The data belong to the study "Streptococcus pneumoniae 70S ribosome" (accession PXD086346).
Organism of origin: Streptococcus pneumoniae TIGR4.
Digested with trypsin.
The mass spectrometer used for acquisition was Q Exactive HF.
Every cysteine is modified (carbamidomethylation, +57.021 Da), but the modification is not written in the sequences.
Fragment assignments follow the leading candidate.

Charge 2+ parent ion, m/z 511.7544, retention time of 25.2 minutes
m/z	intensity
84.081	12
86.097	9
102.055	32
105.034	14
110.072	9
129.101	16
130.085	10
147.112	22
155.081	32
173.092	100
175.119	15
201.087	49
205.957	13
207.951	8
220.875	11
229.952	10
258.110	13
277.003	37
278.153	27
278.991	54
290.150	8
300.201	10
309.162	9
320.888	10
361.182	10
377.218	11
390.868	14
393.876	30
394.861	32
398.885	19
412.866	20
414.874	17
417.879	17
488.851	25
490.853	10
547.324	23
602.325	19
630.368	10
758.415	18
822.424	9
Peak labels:
84.081 immonium K-NH3
86.097 immonium L/I
102.055 immonium E
129.101 y1-H2O
130.085 y1-NH3
147.112 y1
173.092 a2
201.087 b2
258.110 b3
278.153 y2
377.218 y3
547.324 y5
822.424 y8
Best match: AEGAM[+15.9949]GLVMK, probability 0.99
Monoisotopic mass: 1021.4936 Da | Mass error: +0.6 ppm | Share of listed intensity explained: 41% | Protein's organism: Streptococcus pneumoniae | Stretches of unproven order: A1-E2, A4-M5, G6-L7